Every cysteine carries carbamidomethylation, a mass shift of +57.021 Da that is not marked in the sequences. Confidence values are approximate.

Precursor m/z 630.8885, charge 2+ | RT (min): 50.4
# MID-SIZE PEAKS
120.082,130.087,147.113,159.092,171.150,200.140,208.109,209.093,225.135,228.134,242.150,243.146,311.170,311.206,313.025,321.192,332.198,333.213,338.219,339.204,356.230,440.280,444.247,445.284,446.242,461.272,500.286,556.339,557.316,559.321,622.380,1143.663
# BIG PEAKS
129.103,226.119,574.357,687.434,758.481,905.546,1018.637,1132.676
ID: KNIFAILQSVK 0.99
Calculated monoisotopic mass: 1259.7602 Da | Error: +1.8 ppm | Explained intensity: 87% | Protein match: Parafibromin (CDC73, Q6P1J9) | Stretches of unproven order: S9-V10
Peak labels:
immonium F	120.08
y1-H2O	129.10
y1-NH3	130.09
y1	147.11
int. NI-CO	200.14
b2-H2O	225.14
b2-NH3	226.12
int. NI	228.13
int. LQ	242.15
b2	243.15
int. IFA	332.20
y3	333.21
b3-H2O	338.22
b3-NH3	339.20
b3	356.23
y4-NH3	444.25
int. IFAI	445.28
int. NIFA	446.24
y4	461.27
y5-H2O	556.34
b5-NH3	557.32
y5	574.36
p-NH3++	622.38
y6	687.43
y7	758.48
y8	905.55
y9	1018.64
y10	1132.68

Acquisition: Organism of origin: Homo sapiens. Which fragmentation method? HCD.